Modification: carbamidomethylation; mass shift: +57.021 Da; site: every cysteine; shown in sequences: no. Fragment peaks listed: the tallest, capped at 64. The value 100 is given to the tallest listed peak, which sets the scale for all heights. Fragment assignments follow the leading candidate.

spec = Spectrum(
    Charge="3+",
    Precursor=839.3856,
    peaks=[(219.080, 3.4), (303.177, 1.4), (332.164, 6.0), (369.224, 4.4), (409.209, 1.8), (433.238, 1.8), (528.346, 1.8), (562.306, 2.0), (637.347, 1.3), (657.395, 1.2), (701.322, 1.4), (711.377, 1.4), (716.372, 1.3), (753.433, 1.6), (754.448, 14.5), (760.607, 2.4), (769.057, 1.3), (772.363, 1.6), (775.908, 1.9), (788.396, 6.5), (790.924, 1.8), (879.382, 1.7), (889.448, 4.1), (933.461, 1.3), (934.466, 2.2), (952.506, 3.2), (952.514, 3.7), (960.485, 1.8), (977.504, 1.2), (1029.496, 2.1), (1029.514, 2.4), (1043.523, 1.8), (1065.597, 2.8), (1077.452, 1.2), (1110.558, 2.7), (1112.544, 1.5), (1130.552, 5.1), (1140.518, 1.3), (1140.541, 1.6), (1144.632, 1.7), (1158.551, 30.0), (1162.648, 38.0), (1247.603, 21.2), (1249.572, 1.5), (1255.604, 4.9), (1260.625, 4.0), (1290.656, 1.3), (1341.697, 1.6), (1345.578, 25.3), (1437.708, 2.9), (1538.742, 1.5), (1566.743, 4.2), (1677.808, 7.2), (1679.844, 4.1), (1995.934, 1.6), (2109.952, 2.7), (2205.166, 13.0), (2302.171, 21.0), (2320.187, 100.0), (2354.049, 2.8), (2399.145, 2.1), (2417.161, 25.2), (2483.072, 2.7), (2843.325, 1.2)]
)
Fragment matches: 528.346 y4 | 657.395 y5 | 754.448 y6 | 1260.625 y10 | 562.306 b5 | 788.396 b7 | 889.448 b8 | 960.485 b9 | 433.238 y7-H2O++ | 952.506 y8-H3PO4 | 1065.597 y9-H3PO4 | 1162.648 y10-H3PO4 | 1029.514 b10-H3PO4 | 1158.551 b11-H3PO4 | 1255.604 b12-H3PO4
Sequence: DGLR(+6)NPETAS(ph)EPLS(ph)EPESQR(+6)K(+4)
Confidence in the match: 0.99
Molecular formula: C84[13C]12H156[2H]4N30O44P2
Precursor mass error: +0.6 ppm
Explained intensity: 28%
Backbone bonds with an ion: 8 of 20
Protein match: Mitoguardin 2 (MIGA2, Q7L4E1)
Residues: 211-231
Protein's organism: Homo sapiens
Residues the ladder does not order: D1-N5, P6-E7, S10-E11, P12-E15, S18-K21

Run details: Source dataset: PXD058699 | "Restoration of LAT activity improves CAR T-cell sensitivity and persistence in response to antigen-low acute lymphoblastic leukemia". Organism(s): Homo sapiens. Digestion enzyme: trypsin. MS used: Q Exactive HF-X. Note that fragments of known charge are reported as if singly charged.